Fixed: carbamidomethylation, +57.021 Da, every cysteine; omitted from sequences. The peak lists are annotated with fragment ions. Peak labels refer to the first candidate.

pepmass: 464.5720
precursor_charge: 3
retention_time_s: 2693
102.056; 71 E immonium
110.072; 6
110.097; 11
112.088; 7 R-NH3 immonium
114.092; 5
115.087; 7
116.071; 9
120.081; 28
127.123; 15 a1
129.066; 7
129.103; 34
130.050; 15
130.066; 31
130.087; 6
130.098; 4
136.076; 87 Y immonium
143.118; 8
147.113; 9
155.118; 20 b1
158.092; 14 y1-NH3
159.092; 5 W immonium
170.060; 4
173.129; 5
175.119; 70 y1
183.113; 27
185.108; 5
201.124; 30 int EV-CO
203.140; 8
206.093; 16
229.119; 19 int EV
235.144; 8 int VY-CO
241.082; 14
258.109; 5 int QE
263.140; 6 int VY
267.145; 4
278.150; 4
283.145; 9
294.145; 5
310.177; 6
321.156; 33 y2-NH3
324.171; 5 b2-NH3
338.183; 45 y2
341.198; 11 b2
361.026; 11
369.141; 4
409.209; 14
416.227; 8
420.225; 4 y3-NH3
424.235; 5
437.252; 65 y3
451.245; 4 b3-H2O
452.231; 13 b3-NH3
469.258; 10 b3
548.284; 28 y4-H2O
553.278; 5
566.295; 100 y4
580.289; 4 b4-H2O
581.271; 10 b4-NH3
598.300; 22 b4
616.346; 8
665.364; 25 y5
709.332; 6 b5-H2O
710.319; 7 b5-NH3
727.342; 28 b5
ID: [+26.0157]-KWQEEVEVYR - 0.90
Modified residues: an acetaldehyde adduct on the N-terminus
Monoisotopic mass: 1390.6881 Da
Error: +4.3 ppm
Share of listed intensity explained: 69%
Bond coverage: 9 of 9
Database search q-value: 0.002
Species: Equus caballus

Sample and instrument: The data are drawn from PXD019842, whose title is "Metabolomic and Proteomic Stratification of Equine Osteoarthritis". The sample derives from Equus caballus. The sample: material: synovial fluid; extract: ProteoMiner depleted. The proteins underwent trypsin digestion. MS used: Q Exactive.